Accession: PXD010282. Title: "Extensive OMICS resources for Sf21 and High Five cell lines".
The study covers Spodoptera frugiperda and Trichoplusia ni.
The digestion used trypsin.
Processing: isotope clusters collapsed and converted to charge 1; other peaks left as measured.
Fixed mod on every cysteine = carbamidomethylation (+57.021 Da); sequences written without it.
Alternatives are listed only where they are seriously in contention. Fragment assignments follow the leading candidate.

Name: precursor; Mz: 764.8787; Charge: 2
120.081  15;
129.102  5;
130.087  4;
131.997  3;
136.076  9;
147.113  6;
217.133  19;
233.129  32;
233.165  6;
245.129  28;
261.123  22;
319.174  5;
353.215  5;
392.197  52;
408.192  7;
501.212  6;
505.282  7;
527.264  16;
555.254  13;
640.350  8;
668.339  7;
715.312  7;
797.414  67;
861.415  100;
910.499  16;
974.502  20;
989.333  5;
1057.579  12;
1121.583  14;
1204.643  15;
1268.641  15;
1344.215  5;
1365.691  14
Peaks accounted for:
* 861.415 = y7
* 797.414 = y7-CH4SO
* 392.197 = int PFF
* 233.129 = a2
* 245.129 = int PF
* 261.123 = b2
* 974.502 = y8
* 217.133 = int PF-CO
* 527.264 = a4
* 910.499 = y8-CH4SO
* 1204.643 = y10-CH4SO
* 120.081 = Imm-F
* 1268.641 = y10
* 1121.583 = y9
* 1365.691 = y11
* 555.254 = b4
* 136.076 = Imm-Y
* 640.350 = a5
* 505.282 = int PFFL
* 408.192 = b3
* 715.312 = int PM[+15.9949]QQVD
* 668.339 = b5
* 147.113 = y1
* 501.212 = int PM[+15.9949]QQ
* 129.102 = y1-H2O
* 130.087 = y1-NH3
Ranked matches:
* YPFFLPM[+15.9949]QQVDK	very high
PTMs: oxidation on M7
Theoretical neutral mass: 1527.7432 Da
Precursor error: -0.2 ppm
Share of listed intensity explained: 93%
Bond coverage: 6 of 11
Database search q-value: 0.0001
Neutral mass: 1527.743 Da